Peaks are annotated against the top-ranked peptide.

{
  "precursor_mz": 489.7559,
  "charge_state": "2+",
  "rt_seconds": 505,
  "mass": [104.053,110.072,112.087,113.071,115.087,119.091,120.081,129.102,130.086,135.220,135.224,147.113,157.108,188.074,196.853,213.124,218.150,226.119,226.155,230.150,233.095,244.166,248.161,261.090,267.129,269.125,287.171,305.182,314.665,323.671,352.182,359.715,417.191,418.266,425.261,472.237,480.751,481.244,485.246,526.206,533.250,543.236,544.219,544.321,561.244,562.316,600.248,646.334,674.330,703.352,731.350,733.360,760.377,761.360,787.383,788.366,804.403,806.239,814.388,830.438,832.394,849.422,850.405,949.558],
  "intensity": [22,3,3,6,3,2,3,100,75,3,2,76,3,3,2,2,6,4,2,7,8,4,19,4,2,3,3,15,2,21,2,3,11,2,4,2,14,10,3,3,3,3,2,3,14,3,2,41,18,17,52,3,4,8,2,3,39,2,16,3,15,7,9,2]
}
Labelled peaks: 147.113 is y1 +K, 248.161 is y2 +T, 305.182 is y3 +G, 418.266 is y4 +I, 562.316 is y6 +GS, 359.715 is y7(2+) +R, 261.090 is b2 +ME, 417.191 is b3 +R, 561.244 is b5 +GS, 674.330 is b6 +I, 731.350 is b7 +G, 832.394 is b8 +T, 129.102 is y1-18, 130.086 is y1-17, 230.150 is y2-18, 287.171 is y3-18, 830.438 is y8-17, 543.236 is b5-18, 544.219 is b5-17, 814.388 is b8-18, 233.095 is a2, 533.250 is a5, 646.334 is a6, 703.352 is a7, 804.403 is a8, 480.751 is parent-18(2+), 481.244 is parent-17(2+), 104.053 is imm M, 112.087 is imm R-17
Peptide: MERGSIGTK
P(correct): 99%
Other contenders: -
Theoretical neutral mass: 977.4964 Da
Matched intensity: 82%
Bond coverage: 6 of 8
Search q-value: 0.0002
Observed mass: 977.497 Da

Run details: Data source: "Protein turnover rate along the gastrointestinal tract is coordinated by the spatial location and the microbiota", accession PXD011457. Sample organism: Mus musculus. Enzymatic digestion was performed using trypsin. Ions fragmented via HCD.